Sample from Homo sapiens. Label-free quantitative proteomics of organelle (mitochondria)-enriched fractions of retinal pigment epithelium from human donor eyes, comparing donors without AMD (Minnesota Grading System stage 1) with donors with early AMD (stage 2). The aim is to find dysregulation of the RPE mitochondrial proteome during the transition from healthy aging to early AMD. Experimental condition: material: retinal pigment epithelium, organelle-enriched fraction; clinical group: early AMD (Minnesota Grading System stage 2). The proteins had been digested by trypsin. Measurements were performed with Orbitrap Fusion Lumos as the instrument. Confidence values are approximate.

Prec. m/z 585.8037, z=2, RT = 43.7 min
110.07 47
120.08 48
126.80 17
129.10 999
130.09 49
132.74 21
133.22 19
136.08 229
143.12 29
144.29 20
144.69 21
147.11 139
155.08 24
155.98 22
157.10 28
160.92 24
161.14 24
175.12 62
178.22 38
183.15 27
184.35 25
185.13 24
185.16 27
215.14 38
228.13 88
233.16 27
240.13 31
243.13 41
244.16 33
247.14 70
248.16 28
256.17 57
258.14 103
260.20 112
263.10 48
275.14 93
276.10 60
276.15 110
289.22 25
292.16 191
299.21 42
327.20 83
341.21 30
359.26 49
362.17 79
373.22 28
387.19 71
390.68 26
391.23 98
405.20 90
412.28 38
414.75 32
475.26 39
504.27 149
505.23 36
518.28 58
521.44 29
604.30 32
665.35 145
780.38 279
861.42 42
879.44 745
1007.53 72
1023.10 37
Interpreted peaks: [(147.11, "y1"), (276.15, "y2"), (405.20, "y3"), (518.28, "y4"), (665.35, "y5"), (780.38, "y6"), (879.44, "y7"), (1007.53, "y8"), (504.27, "y8++"), (292.16, "b2"), (391.23, "b3"), (129.10, "y1-H2O"), (130.09, "y1-NH3"), (258.14, "y2-H2O"), (387.19, "y3-H2O"), (861.42, "y7-H2O"), (275.14, "b2-NH3"), (373.22, "b3-H2O"), (215.14, "int IE-CO"), (243.13, "int IE"), (263.10, "int DF"), (362.17, "int VDF"), (475.26, "int VDFI"), (505.23, "int DFIE"), (120.08, "F immonium"), (136.08, "Y immonium")]
Assignment: YKVDFIEEK
Certainty: 99%
Mods: none
Precursor error: -3.4 ppm
Explained intensity: 74%